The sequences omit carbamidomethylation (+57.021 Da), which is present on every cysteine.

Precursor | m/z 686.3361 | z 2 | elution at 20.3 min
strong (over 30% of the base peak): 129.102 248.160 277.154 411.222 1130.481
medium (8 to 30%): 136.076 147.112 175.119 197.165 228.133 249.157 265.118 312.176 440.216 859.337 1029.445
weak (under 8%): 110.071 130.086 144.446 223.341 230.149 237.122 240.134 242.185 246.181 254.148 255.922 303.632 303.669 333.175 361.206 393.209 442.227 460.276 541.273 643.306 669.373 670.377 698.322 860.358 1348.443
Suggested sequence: KITGLCQ(+0.98)EEHR
Estimated probability: 0.95
Other contenders: none in contention
PTMs: deamidation on Q7
Formula: C56H94N18O20S
Calculated mass: 1370.6612 Da
Mass error: -2.6 ppm
Intensity explained: 17%
Backbone bonds with an ion: 5 of 10
Source protein: Large ribosomal subunit protein mL66 (MRPS18A, Q9NVS2)
Organism: Homo sapiens
Neutral mass: 1370.658 Da
Residues whose order the peaks leave open: K1-I2, G4-L5, C6-E9
Assignments:
110.071,Imm-H
175.119,y1
242.185,b2
312.176,y2
859.337,y6
1029.445,y8
1130.481,y9

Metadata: Species in the dataset: Caenorhabditis elegans and Homo sapiens. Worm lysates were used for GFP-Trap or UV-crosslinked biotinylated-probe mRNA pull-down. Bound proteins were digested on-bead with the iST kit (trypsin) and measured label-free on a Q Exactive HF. Digestion of the proteins employed trypsin. MS2 spectra: HCD, acquired on Q Exactive HF.